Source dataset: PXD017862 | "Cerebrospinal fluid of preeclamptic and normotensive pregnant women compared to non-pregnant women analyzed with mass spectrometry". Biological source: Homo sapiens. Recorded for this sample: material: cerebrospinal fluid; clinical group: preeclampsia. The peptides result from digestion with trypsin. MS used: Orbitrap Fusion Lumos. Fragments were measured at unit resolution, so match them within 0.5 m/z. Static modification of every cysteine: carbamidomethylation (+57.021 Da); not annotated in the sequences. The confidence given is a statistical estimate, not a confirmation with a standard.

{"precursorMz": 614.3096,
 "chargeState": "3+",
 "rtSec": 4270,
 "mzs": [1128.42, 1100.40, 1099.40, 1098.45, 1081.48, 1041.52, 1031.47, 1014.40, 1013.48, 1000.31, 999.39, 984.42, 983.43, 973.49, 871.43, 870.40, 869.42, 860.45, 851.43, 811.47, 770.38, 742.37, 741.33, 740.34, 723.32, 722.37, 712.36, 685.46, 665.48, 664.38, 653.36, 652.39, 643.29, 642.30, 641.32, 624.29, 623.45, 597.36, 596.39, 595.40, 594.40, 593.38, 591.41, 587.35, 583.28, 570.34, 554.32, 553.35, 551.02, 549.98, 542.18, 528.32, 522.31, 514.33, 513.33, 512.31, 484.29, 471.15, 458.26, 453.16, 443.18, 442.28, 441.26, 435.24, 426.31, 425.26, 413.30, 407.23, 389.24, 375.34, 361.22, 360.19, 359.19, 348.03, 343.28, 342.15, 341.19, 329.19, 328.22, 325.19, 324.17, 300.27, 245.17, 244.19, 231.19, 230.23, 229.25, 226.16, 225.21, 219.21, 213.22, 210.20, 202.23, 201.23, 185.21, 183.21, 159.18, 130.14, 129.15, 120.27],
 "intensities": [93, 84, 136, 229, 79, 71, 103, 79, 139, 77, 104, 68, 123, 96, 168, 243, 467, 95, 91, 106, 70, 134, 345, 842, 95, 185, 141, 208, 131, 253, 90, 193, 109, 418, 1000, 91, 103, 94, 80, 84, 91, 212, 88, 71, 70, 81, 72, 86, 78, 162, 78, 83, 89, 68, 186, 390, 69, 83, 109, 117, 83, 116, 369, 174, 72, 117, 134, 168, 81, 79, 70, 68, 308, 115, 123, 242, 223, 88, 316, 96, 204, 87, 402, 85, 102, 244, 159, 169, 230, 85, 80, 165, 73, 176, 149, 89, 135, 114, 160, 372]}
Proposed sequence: APGSGDRVSGSSQSPPNLK
Conf.: fairly confident
Modified residues: none
Calculated mass: 1839.9075 Da
Mass error: -0.3 ppm
Intensity explained: 22%
Protein's organism: Homo sapiens
Order taken from the database: A1-R7, S9-Q13, S14-P15, P16-K19
Assignments:
y4	471.15
y6^2+	328.22
b7	641.32
b8	740.34
y11-H2O^2+	542.18
b8-H2O	722.37
b12-NH3	1041.52
y13^3+ or y4-H2O	453.16
b7 isotope	642.30
b8-H2O isotope	723.32
b8 isotope	741.33